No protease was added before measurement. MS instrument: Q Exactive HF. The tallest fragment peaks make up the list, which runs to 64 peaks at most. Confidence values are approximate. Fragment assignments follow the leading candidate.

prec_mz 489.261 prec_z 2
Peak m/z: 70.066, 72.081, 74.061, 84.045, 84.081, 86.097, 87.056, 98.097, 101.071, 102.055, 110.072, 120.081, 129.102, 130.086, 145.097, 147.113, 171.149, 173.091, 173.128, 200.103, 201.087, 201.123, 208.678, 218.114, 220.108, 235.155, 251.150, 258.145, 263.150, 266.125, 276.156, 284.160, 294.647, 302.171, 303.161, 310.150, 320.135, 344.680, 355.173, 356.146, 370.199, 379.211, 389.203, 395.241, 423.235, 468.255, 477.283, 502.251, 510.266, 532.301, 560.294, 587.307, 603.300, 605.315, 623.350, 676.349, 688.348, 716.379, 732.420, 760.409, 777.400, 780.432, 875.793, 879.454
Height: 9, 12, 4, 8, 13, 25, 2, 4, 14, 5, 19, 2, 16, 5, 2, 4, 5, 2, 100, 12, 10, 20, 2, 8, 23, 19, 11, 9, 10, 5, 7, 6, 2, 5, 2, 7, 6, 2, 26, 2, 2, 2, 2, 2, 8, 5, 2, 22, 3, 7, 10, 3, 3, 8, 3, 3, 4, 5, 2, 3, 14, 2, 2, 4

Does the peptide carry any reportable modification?
The answer is no.

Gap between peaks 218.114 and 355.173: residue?
They sit 137.059 apart, and that matches histidine (H) (residue mass 137.059).

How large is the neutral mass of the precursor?
976.507 Da, which is the difference m/z − 1.00728 multiplied by 2.

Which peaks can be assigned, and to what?
218.114 → y2 +QA
355.173 → y3 +H
468.255 → y4 +L
605.315 → y5 +H
303.161 → y5^2
676.349 → y6 +A
777.400 → y7 +T
389.203 → y7^2
201.123 → b2 +SL
302.171 → b3 +T
510.266 → b5 +AH
623.350 → b6 +L
760.409 → b7 +H
200.103 → y2-H2O
201.087 → y2-NH3
294.647 → y5-NH3^2
284.160 → b3-H2O
173.128 → a2
145.097 → internal TA-CO
173.091 → internal TA
251.150 → internal HL
266.125 → internal HQ
310.150 → internal TAH
379.211 → internal LHQ
423.235 → internal LTAH
74.061 → immonium T
84.045 → immonium Q-NH3
86.097 → immonium L/I
101.071 → immonium Q
110.072 → immonium H

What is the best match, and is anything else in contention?
#1 SLTAHLHQA - 0.99

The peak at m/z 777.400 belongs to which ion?
Ion y7 is the peak at m/z 777.400: the last 7 residues (TAHLHQA), charge 1+.

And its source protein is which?
Probable cytosolic iron-sulfur protein assembly protein CIAO1 (CIAO1, O76071), residues 293 to 301.

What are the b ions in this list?
b2, b3, b5, b6 and b7.

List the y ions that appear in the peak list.
y2, y3, y4, y5, y6 and y7.